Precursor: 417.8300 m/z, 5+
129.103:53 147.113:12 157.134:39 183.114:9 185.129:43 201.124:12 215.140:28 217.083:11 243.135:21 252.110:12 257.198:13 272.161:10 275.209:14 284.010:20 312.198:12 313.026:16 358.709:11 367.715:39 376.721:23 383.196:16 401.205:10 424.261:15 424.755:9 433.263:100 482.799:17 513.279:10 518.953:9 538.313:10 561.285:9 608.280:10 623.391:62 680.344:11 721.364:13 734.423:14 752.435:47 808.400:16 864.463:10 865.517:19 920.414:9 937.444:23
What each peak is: 147.113 y1 +K, 275.209 y2 +K, 623.391 y5 +GYK, 312.198 y5++, 752.435 y6 +E, 376.721 y6++, 865.517 y7 +L, 433.263 y7++, 482.799 y8++ +V, 185.129 b2 +LA, 272.161 b3 +S, 401.205 b4 +E, 383.196 b7++ +LNH, 864.463 b8 +V, 561.285 b10++ +QE, 129.103 y1-H2O, 257.198 y2-H2O, 734.423 y6-H2O, 367.715 y6-H2O++, 424.261 y7-H2O++, 538.313 y9-H2O++, 157.134 a2, 215.140 int. EL-CO, 217.083 int. SE, 243.135 int. EL, 252.110 int. NH
Sequences that fit: {"LASELNHVQEVLEGYKKK": "very likely, 90%"}
Mass error: -6.2 ppm

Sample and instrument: Taxonomy: Homo sapiens. Digestion of the proteins employed trypsin. Tandem mass spectra were obtained by HCD.